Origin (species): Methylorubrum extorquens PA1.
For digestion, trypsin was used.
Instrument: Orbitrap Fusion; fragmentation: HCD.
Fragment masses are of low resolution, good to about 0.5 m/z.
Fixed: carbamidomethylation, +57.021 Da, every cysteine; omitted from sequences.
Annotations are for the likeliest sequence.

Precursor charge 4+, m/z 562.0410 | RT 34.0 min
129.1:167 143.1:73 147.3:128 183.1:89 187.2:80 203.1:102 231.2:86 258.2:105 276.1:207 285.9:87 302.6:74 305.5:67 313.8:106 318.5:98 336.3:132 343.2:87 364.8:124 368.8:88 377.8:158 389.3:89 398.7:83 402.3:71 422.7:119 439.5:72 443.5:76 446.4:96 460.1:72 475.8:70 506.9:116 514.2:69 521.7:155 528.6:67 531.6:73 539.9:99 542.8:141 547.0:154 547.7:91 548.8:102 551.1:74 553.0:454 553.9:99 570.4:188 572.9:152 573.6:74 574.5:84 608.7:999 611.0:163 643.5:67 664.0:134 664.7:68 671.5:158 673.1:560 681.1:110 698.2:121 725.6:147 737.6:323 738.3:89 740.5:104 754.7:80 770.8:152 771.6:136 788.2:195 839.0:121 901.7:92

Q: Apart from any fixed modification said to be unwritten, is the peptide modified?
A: No reportable modification.

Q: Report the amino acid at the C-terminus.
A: That is lysine (K).

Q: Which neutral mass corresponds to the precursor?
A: With 1.00728 as the proton mass, (m/z − 1.00728) × 4 = 2244.135 Da.

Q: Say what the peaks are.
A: 147.3 -> y1; 276.1 -> y2; 389.3 -> y3; 531.6 -> y5; 572.9 -> y11 2+; 608.7 -> y12 2+; 673.1 -> y13 2+; 737.6 -> y14 2+; 788.2 -> y15 2+; 725.6 -> y20 3+; 187.2 -> b2; 343.2 -> b3; 570.4 -> b5; 285.9 -> b5 2+; 671.5 -> b6; 336.3 -> b6 2+; 901.7 -> b8; 258.2 -> y2-H2O; 528.6 -> y10-H2O 2+; 643.5 -> a6

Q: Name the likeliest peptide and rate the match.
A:
  ADRVQTTEEAAERSGLAALEK, 99%